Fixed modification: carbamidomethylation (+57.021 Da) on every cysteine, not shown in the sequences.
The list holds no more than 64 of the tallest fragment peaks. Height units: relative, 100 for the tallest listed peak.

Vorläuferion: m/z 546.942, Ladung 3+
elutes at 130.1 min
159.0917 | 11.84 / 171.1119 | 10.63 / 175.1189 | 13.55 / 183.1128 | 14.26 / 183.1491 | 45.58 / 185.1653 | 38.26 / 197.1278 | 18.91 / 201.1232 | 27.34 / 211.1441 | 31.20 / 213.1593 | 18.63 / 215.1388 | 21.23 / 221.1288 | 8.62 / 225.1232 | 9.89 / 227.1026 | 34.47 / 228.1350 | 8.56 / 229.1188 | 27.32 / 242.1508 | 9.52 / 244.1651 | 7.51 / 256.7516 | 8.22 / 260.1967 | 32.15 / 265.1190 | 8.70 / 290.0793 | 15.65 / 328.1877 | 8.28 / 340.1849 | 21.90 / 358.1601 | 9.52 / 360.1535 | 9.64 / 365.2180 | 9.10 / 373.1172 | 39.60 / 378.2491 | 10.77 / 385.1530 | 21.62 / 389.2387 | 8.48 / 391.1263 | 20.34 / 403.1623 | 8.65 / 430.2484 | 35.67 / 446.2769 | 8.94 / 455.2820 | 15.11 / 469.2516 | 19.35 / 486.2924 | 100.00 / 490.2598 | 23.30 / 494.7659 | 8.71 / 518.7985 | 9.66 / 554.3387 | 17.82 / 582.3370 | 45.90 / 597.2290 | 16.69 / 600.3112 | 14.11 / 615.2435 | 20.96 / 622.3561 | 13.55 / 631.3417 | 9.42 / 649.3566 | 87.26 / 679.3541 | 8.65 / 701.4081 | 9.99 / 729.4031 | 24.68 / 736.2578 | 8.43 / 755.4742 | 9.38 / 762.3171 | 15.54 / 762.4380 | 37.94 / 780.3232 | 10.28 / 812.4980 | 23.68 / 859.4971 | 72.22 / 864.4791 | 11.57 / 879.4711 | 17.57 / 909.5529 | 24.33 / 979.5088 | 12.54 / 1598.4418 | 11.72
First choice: ELCETFPLYPELK [secure, 99%]
Modifications: only the fixed ones
Chemical formula: C76H115N15O23S
Calculated mass: 1637.8011 Da
Share of listed intensity explained: 43%
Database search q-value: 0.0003
Species: Aquifex aeolicus
Observed mass: 1637.804 Da
Fragment annotation:
486.2924  y4
649.3566  y5
859.4971  y7
373.1172  int. CET-H2O
762.4380  y6
430.2484  y7 2+
260.1967  y2
340.1849  int. PEL
385.1530  b3-H2O
215.1388  a2
615.2435  b5-H2O
391.1263  int. CET
762.3171  b6-H2O
780.3232  b6
225.1232  b2-H2O
631.3417  y5-H2O
403.1623  b3
389.2387  y3

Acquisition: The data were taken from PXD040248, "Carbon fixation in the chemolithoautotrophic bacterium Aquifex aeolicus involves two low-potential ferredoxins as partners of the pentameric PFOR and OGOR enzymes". Taxonomy: Aquifex aeolicus. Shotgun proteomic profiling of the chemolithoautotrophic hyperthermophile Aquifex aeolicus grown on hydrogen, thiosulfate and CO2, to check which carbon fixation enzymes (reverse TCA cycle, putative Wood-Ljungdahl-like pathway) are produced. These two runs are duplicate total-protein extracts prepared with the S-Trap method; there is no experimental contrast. Experimental condition: strain: VF5; material: cells; medium: SME mineral medium with H2/CO2 and thiosulfate; time: late exponential phase; extract: soluble fraction. Proteins were subjected to digestion with trypsin. The fragmentation method was HCD, and the measurements were made on Q Exactive.